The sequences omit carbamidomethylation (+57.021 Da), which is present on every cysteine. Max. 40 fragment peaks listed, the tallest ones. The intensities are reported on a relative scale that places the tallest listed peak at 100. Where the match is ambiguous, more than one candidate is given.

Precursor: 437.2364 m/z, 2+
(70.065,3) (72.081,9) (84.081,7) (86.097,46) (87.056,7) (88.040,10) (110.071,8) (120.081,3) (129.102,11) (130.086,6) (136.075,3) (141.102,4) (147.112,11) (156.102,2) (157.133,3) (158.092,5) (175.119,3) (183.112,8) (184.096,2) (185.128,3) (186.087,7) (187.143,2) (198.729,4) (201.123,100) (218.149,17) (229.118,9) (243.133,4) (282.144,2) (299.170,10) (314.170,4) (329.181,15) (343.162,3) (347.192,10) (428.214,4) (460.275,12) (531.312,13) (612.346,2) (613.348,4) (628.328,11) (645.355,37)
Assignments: y1 +K = 147.112; y2 +A = 218.149; y3 +E = 347.192; y4 +I = 460.275; y5 +A = 531.312; y6 +N = 645.355; b2 +DL = 229.118; b3 +N = 343.162; y1-H2O = 129.102; y1-NH3 = 130.086; y3-H2O = 329.181; y6-NH3 = 628.328; a1 = 88.040; a2 = 201.123; AI-CO internal = 157.133; NA-CO internal = 158.092; AI internal = 185.128; NA internal = 186.087; IE internal = 243.133; LNA internal = 299.170; AIE internal = 314.170; NAIE internal = 428.214; imm K-NH3 = 84.081; imm L/I = 86.097; imm N = 87.056
Interpretation: DLNAIEAK
Confidence: firm
Modifications: none | Mass error: -2.4 ppm | Explained intensity: 86% | Bonds covered: 6 of 7 | Neutral mass: 872.458 Da | Order not shown by the fragments: D1-L2

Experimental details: Derived from Schistosoma mansoni. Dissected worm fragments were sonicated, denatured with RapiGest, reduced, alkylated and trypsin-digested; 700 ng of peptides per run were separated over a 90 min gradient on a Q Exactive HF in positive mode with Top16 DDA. The digestion used trypsin. Instrument of acquisition: Q Exactive HF.